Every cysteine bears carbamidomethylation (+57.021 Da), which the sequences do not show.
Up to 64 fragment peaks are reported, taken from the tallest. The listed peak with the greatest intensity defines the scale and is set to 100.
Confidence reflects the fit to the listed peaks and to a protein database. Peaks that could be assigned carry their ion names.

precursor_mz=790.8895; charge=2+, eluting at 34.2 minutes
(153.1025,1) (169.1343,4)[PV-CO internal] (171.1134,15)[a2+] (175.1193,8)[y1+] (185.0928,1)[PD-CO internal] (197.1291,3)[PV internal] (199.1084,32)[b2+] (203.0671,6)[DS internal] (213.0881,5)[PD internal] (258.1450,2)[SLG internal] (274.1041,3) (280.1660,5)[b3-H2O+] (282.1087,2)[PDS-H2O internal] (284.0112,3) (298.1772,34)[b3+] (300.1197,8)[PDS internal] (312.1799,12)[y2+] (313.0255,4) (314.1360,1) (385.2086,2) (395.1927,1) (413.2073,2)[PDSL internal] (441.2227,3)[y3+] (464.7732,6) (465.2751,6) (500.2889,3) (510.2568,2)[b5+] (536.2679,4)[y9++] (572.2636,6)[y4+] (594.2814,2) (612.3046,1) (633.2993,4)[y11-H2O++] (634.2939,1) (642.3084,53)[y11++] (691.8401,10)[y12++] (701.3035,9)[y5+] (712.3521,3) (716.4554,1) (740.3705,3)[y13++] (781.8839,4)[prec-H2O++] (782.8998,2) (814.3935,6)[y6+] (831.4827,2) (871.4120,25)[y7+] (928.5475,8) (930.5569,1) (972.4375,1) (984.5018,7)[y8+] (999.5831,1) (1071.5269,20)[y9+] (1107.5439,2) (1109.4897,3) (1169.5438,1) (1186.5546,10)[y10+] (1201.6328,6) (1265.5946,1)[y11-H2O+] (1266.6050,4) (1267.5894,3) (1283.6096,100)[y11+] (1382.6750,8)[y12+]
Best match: TPVPDSLGLEMEHR - 0.99
Modified residues: none
Calculated monoisotopic mass: 1579.7664 Da
Precursor mass error: -1.3 ppm
Bond coverage: 13 of 13
From protein: Protein prenyltransferase alpha subunit repeat-containing protein 1 (PTAR1, Q7Z6K3)
Measured neutral mass: 1579.764 Da
Order taken from the database: none

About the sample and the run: The specimen is from Homo sapiens. Digest: trypsin. Fragment ions were generated by HCD.